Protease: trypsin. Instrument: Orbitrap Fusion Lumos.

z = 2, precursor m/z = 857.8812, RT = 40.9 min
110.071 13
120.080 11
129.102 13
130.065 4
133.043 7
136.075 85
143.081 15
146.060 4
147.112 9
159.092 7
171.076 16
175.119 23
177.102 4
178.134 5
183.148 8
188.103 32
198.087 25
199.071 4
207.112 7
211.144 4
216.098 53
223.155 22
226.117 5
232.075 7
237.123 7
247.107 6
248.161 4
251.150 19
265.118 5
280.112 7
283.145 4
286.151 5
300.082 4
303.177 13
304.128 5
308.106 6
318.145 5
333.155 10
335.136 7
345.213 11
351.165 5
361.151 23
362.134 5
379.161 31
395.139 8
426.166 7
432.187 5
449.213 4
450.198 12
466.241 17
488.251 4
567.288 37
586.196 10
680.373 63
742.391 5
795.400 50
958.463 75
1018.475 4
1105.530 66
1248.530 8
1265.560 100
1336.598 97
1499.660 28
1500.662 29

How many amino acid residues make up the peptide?
Residues: 13.

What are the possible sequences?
{"NTYAC(cam)FYDITYQR": "99%"}

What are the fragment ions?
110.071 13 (n/a)
120.080 11 (imm(F))
129.102 13 (n/a)
130.065 4 (n/a)
133.043 7 (imm(C(cam)))
136.075 85 (imm(Y))
143.081 15 (n/a)
146.060 4 (n/a)
147.112 9 (n/a)
159.092 7 (n/a)
171.076 16 (n/a)
175.119 23 (y1+)
177.102 4 (n/a)
178.134 5 (n/a)
183.148 8 (n/a)
188.103 32 (a2+)
198.087 25 (b2-H2O+)
199.071 4 (b2-NH3+)
207.112 7 (n/a)
211.144 4 (n/a)
216.098 53 (b2+)
223.155 22 (n/a)
226.117 5 (n/a)
232.075 7 (internal AC(cam))
237.123 7 (internal TY-CO)
247.107 6 (internal TY-H2O)
248.161 4 (n/a)
251.150 19 (n/a)
265.118 5 (internal TY)
280.112 7 (internal C(cam)F-CO)
283.145 4 (n/a)
286.151 5 (y2-NH3+)
300.082 4 (n/a)
303.177 13 (y2+)
304.128 5 (n/a)
308.106 6 (internal C(cam)F)
318.145 5 (n/a)
333.155 10 (n/a)
335.136 7 (n/a)
345.213 11 (n/a)
351.165 5 (a3+)
361.151 23 (b3-H2O+)
362.134 5 (b3-NH3+)
379.161 31 (b3+)
395.139 8 (internal YAC(cam))
426.166 7 (internal FYD)
432.187 5 (b4-H2O+)
449.213 4 (y3-NH3+)
450.198 12 (b4+)
466.241 17 (y3+)
488.251 4 (n/a)
567.288 37 (y4+)
586.196 10 (internal C(cam)FYD)
680.373 63 (y5+)
742.391 5 (n/a)
795.400 50 (y6+)
958.463 75 (y7+)
1018.475 4 (n/a)
1105.530 66 (y8+)
1248.530 8 (y9-NH3+)
1265.560 100 (y9+)
1336.598 97 (y10+)
1499.660 28 (y11+)
1500.662 29 (y11+ isotope)